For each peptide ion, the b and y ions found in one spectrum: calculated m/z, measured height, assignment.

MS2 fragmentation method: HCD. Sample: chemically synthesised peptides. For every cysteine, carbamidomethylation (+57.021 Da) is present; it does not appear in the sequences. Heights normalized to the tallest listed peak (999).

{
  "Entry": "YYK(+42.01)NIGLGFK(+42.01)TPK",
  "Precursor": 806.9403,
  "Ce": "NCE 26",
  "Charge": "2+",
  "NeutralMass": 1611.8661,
  "mz_array": [147.113, 244.166, 327.134, 345.213, 391.198, 497.239, 515.319, 611.282, 643.877, 662.387, 719.409, 724.366, 725.409, 781.388, 832.493, 889.514, 894.472, 1002.598, 1116.641, 1268.667, 1286.747],
  "intensity_array": [20, 200, 70, 150, 20, 390, 70, 170, 180, 60, 350, 170, 50, 30, 120, 999, 30, 240, 460, 20, 160],
  "assignment": ["y1", "y2", "b2", "y3", "b6(2+)", "b3", "y4", "b4", "y11(2+)", "y5", "y6", "b5", "y12(2+)", "b6", "y7", "y8", "b7", "y9", "y10", "b10", "y11"]
}

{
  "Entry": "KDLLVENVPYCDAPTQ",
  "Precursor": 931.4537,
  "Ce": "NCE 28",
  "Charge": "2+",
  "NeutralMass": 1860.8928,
  "mz_array": [147.076, 244.129, 248.124, 345.177, 357.213, 416.214, 470.297, 531.241, 569.366, 691.272, 698.408, 723.850, 759.369, 812.451, 854.335, 858.419, 911.520, 951.388, 1008.572, 1050.456, 1171.636, 1293.542, 1331.666, 1446.693, 1517.730],
  "intensity_array": [170, 40, 110, 999, 40, 120, 70, 10, 180, 40, 70, 20, 20, 60, 10, 10, 589, 470, 20, 40, 40, 20, 20, 20, 100],
  "assignment": ["y1", "b2", "y2", "y3", "b3", "y4", "b4", "y5", "b5", "y6", "b6", "b12(2+)", "b13(2+)", "b7", "y7", "b15(2+)", "b8", "y8", "b9", "y9", "b10", "y11", "b11", "b12", "b13"]
}

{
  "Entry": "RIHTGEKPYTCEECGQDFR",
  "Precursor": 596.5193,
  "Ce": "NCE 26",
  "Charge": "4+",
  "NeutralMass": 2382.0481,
  "mz_array": [175.119, 204.129, 254.653, 270.192, 283.140, 283.164, 311.651, 322.187, 347.685, 391.666, 395.212, 407.251, 411.733, 437.214, 448.556, 456.187, 491.570, 508.299, 534.584, 541.791, 565.273, 565.320, 587.928, 592.315, 600.724, 606.935, 622.294, 649.621, 651.248, 672.330, 687.963, 694.363, 736.851, 782.325, 801.372, 822.458, 881.388, 909.898, 911.368, 938.385, 1031.441, 1040.410, 1082.574],
  "intensity_array": [70, 40, 50, 20, 30, 10, 50, 490, 30, 330, 30, 150, 70, 300, 140, 40, 390, 20, 669, 80, 200, 10, 110, 160, 20, 30, 999, 10, 30, 270, 60, 70, 539, 889, 779, 40, 110, 70, 290, 30, 20, 100, 10],
  "assignment": ["y1", "b3(2+)", "b4(2+)", "b2", "y4(2+)", "b5(2+)", "y5(2+)", "y2", "b6(2+)", "y6(2+)", "b10(3+)", "b3", "b7(2+)", "y3", "b11(3+)", "y7(2+)", "b12(3+)", "b4", "b13(3+)", "b9(2+)", "y4", "b5", "b14(3+)", "b10(2+)", "y9(2+)", "b15(3+)", "y5", "b16(3+)", "y10(2+)", "b11(2+)", "b17(3+)", "b6", "b12(2+)", "y6", "b13(2+)", "b7", "b14(2+)", "b15(2+)", "y7", "y15(2+)", "b17(2+)", "y8", "b9"]
}

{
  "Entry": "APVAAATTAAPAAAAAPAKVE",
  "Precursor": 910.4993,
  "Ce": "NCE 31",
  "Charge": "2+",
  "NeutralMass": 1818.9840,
  "mz_array": [148.060, 169.097, 268.166, 339.203, 375.224, 410.240, 481.277, 543.314, 582.325, 614.351, 683.372, 685.388, 754.409, 756.425, 825.446, 826.454, 827.462, 922.499, 995.552, 1066.589, 1135.611, 1137.626, 1238.674, 1339.722, 1410.759, 1481.796],
  "intensity_array": [90, 150, 629, 769, 100, 579, 320, 999, 140, 300, 200, 150, 140, 110, 120, 50, 60, 40, 829, 400, 50, 270, 310, 350, 250, 160],
  "assignment": ["y1", "b2", "b3", "b4", "y3", "b5", "b6", "y5", "b7", "y6", "b8", "y7", "b9", "y8", "b10", "y19(2+)", "y9", "b11", "y11", "y12", "b14", "y13", "y14", "y15", "y16", "y17"]
}

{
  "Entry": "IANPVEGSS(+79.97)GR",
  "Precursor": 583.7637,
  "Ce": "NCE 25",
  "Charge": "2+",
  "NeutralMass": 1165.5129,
  "mz_array": [175.119, 185.128, 232.140, 299.171, 396.224, 399.139, 434.682, 491.703, 495.293, 527.222, 543.192, 624.335, 672.235, 771.303, 868.356, 982.399, 1053.436],
  "intensity_array": [30, 280, 40, 450, 20, 30, 370, 709, 50, 70, 240, 70, 120, 40, 999, 180, 70],
  "assignment": ["y1", "b2", "y2", "b3", "b4", "y3", "y8(2+)", "y9(2+)", "b5", "y10(2+)", "y5", "b6", "y6", "y7", "y8", "y9", "y10"]
}

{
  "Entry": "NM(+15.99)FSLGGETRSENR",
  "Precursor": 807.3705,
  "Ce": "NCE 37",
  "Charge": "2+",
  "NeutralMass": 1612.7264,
  "mz_array": [175.119, 262.086, 289.162, 409.154, 418.204, 503.239, 505.237, 559.781, 603.297, 676.831, 762.385, 948.449, 1005.471, 1205.587],
  "intensity_array": [711, 653, 999, 192, 58, 154, 327, 211, 192, 423, 230, 58, 211, 77],
  "assignment": ["y1", "b2", "y2", "b3", "y3", "y9(2+)", "y4", "y10(2+)", "y11(2+)", "y12(2+)", "y6", "y8", "y9", "y11"]
}

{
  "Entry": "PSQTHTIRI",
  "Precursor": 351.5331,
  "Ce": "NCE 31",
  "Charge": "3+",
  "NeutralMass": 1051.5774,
  "mz_array": [132.102, 185.092, 288.203, 313.151, 320.200, 370.724, 401.287, 414.198, 434.754, 461.249, 478.270, 502.335, 639.394, 740.441],
  "intensity_array": [70, 110, 280, 30, 250, 100, 290, 20, 20, 20, 160, 999, 500, 609],
  "assignment": ["y1", "b2", "y2", "b3", "y5(2+)", "y6(2+)", "y3", "b4", "y7(2+)", "b8(2+)", "y8(2+)", "y4", "y5", "y6"]
}

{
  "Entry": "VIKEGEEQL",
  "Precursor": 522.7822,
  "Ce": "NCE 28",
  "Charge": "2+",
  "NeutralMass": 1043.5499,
  "mz_array": [132.102, 213.160, 260.160, 341.255, 389.203, 393.206, 457.235, 470.297, 527.319, 575.267, 656.361, 704.310, 785.404, 832.405, 913.463, 945.489],
  "intensity_array": [160, 280, 80, 20, 20, 50, 80, 50, 20, 10, 80, 50, 180, 999, 160, 190],
  "assignment": ["y1", "b2", "y2", "b3", "y3", "b7(2+)", "b8(2+)", "b4", "b5", "y5", "b6", "y6", "b7", "y7", "b8", "y8"]
}

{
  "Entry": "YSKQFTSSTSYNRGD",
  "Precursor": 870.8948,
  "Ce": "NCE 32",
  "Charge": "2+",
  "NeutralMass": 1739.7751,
  "mz_array": [251.103, 379.198, 461.210, 507.256, 624.274, 654.325, 711.306, 745.847, 755.372, 789.363, 812.353, 899.385, 986.417, 1087.465, 1234.533, 1362.592],
  "intensity_array": [60, 160, 90, 420, 70, 120, 170, 440, 50, 150, 200, 300, 559, 869, 999, 549],
  "assignment": ["b2", "b3", "y4", "b4", "y5", "b5", "y6", "y13(2+)", "b6", "y14(2+)", "y7", "y8", "y9", "y10", "y11", "y12"]
}